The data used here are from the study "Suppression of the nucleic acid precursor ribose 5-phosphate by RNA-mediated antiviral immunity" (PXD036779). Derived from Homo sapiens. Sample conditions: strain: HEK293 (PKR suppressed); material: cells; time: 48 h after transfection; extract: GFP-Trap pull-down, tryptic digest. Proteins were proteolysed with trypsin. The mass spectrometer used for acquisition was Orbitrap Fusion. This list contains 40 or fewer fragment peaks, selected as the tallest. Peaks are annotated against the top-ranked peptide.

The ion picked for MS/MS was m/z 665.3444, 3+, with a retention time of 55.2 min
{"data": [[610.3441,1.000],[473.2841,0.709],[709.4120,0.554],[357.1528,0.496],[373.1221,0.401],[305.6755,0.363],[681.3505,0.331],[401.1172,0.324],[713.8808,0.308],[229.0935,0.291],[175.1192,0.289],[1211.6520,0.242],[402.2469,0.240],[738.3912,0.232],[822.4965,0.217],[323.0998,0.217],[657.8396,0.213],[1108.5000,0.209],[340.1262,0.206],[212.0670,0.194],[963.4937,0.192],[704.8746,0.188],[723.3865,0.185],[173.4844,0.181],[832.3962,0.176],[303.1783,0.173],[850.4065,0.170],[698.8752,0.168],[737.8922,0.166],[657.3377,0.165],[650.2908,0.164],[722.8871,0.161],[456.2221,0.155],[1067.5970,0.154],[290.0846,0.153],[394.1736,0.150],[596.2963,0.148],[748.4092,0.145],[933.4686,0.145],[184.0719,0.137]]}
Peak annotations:
175.1192  y1
402.2469  y4
473.2841  y5
1211.6520  y13
456.2221  b7
Leading candidate: AGAAAGGRGGGAWGPGRGGAGGLR
Confidence in the match: fairly confident
Modified residues: none
Precursor error: +0.5 ppm
Intensity explained: 16%
Bonds covered: 5 of 23
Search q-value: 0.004
Measured neutral mass: 1993.011 Da
Order taken from the database: A1-G7, R8-G11, A12-G19, G21-L23